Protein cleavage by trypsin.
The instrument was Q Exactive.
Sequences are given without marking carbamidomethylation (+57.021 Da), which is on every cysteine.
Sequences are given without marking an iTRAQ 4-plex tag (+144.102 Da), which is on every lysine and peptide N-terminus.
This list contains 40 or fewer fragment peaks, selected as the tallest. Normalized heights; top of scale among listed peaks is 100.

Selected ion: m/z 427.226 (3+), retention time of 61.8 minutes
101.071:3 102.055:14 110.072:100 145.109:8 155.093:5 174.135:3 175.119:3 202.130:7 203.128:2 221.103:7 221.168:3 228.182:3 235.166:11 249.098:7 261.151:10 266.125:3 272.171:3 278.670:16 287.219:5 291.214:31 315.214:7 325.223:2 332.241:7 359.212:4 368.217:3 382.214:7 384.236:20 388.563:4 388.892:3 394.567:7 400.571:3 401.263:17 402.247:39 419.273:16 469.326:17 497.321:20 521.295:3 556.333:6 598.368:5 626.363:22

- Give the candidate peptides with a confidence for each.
  GLS(ph)LEHQK
Reliability: 99%
Other contenders: none close

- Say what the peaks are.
  m/z 110.072: imm. H
m/z 402.247: y2-NH3
m/z 291.214: y1
m/z 626.363: b5-H3PO4
m/z 497.321: b4-H3PO4
m/z 384.236: b3-H3PO4
m/z 401.263: y2-H2O
m/z 278.670: y3++
m/z 419.273: y2
m/z 102.055: imm. E
m/z 145.109: tag ion
m/z 202.130: b1
m/z 315.214: b2
m/z 394.567: precursor-H3PO4+++
m/z 382.214: b6-H3PO4++
m/z 556.333: y3
m/z 287.219: a2
m/z 101.071: imm. Q
m/z 174.135: a1
m/z 266.125: int(HQ)

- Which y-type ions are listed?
  y1, y2 and y3.